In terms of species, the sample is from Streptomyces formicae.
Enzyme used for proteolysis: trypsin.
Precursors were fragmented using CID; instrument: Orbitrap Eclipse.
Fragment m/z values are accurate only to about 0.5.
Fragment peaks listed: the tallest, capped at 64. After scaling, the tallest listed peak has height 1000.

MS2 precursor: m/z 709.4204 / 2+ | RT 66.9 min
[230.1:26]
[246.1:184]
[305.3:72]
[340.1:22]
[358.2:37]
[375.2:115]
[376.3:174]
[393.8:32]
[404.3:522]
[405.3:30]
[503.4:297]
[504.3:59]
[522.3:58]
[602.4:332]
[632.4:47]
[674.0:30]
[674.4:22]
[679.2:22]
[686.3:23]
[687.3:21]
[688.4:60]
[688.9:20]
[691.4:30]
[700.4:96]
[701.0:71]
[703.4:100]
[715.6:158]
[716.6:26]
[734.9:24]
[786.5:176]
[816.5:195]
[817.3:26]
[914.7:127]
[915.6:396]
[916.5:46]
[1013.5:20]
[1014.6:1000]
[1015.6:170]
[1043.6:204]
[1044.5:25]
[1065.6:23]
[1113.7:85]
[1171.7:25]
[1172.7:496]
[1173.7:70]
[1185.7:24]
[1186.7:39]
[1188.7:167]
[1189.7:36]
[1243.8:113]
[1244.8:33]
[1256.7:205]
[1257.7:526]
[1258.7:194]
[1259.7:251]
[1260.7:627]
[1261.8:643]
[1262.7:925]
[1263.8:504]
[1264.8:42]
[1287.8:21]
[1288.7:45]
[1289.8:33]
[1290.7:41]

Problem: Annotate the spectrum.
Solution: {"y2": 246.1, "y3-NH3": 358.2, "y3": 375.2, "a1": 376.3, "b1": 404.3, "b1 M+1": 405.3, "b2": 503.4, "b3": 602.4, "y5": 632.4, "y6-NH3": 686.3, "precursor-H2O++": 700.4, "y6": 703.4, "b4": 715.6, "b4 M+1": 716.6, "b5": 786.5, "y7": 816.5, "y7 M+1": 817.3, "b6": 914.7, "y8": 915.6, "y8 M+1": 916.5, "y9": 1014.6, "y9 M+1": 1015.6, "b7": 1043.6, "b7 M+1": 1044.5, "b8": 1172.7, "b8 M+1": 1173.7, "b9": 1243.8, "b9 M+1": 1244.8}

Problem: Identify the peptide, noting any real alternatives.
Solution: [TMTpro]-VVVLAQEEAR
Confidence: 0.99

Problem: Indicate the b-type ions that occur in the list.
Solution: b1, b2, b3, b4, b5, b6, b7, b8 and b9.

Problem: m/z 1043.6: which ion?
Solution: The peak at m/z 1043.6 comes from b7, that is, the first 7 residues (VVVLAQE), charge 1+.

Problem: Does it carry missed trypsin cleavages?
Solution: None were missed.

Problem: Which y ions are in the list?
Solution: y2, y3, y5, y6, y7, y8 and y9.